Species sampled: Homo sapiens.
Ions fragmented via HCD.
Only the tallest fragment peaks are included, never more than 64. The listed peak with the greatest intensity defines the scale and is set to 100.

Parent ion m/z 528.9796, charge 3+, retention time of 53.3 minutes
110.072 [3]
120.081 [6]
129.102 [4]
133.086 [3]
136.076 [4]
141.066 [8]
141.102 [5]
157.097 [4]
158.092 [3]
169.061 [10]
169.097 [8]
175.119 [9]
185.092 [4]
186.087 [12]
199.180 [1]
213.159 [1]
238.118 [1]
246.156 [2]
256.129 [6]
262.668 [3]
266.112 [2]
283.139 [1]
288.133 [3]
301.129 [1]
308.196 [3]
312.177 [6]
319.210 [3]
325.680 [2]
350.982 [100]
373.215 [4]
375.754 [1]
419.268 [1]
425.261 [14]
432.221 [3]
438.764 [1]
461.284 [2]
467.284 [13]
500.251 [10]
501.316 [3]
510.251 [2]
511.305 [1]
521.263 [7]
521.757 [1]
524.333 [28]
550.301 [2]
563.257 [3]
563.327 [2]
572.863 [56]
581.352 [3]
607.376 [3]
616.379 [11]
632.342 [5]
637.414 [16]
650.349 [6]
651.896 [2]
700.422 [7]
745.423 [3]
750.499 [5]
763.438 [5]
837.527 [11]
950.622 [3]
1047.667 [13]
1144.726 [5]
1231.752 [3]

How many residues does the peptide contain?
The peptide is 15 residues long.

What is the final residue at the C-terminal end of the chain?
R, arginine.

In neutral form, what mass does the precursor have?
The neutral mass is 1583.917 Da, from (m/z − 1.00728) × 3.

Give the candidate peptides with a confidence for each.
ANPASPPLSLLVLHR
Match confidence: 99%

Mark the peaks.
175.119  y1 +R
312.177  y2 +H
425.261  y3 +L
524.333  y4 +V
262.668  y4^2+
637.414  y5 +L
319.210  y5^2+
750.499  y6 +L
375.754  y6^2+
837.527  y7 +S
419.268  y7^2+
950.622  y8 +L
1047.667  y9 +P
1144.726  y10 +P
572.863  y10^2+
1231.752  y11 +S
616.379  y11^2+
651.896  y12^2+ +A
700.422  y13^2+ +P
467.284  y13^3+
186.087  b2 +AN
283.139  b3 +P
607.376  y11-18^2+
169.061  b2-17
266.112  b3-17
158.092  a2
141.102  internal PA-28
157.097  internal SP-28
169.097  internal PA
185.092  internal SP
213.159  internal LV
238.118  internal PAS-18
256.129  internal PAS
308.196  internal PPL
110.072  imm(H)